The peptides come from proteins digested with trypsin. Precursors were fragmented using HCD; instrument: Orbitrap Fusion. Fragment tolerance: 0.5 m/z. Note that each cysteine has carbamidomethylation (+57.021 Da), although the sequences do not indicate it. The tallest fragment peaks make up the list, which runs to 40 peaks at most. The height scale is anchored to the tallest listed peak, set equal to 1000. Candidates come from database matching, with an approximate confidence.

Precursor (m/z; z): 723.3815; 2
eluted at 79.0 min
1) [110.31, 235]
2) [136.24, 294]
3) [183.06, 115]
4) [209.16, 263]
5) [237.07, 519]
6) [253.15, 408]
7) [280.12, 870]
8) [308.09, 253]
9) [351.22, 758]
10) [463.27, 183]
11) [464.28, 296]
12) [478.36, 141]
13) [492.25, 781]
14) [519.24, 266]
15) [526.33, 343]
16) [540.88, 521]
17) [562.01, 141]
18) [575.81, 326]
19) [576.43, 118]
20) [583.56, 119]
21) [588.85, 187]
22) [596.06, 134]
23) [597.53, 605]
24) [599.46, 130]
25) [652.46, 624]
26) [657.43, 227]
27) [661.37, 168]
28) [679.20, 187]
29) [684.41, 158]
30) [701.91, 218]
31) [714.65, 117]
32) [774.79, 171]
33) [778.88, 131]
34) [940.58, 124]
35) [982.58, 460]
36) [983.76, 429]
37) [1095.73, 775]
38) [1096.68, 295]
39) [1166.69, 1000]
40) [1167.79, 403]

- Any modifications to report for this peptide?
  Yes (carbamylation on the N-terminus).

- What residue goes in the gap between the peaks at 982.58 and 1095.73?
  Spacing 113.15 -> leucine or isoleucine (L/I), residue mass 113.08.

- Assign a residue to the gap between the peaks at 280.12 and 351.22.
  The residue mass of alanine (A) is 71.04, which matches the gap of 71.10.

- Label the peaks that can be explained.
  y2 +YA (253.15) | y4 +PI (463.27) | y8 (982.58) | y9 +L (1095.73) | y10 +A (1166.69) | y11(2+) +H (652.46) | b2 +(+43.01)-VH (280.12) | b3 +A (351.22) | b4 +L (464.28) | b9(2+) (540.88) | b10(2+) +I (597.53) | b11(2+) +Y (679.20) | y8(2+) or b8(2+) (492.25) | precursor-H2O(2+) (714.65) | imm(H) (110.31) | imm(Y) (136.24) | y9+i (1096.68) | y10+i (1167.79)

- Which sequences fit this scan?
  (+43.01)-VHALTDRFPIYA
Estimated probability: 85%
Other candidates: none close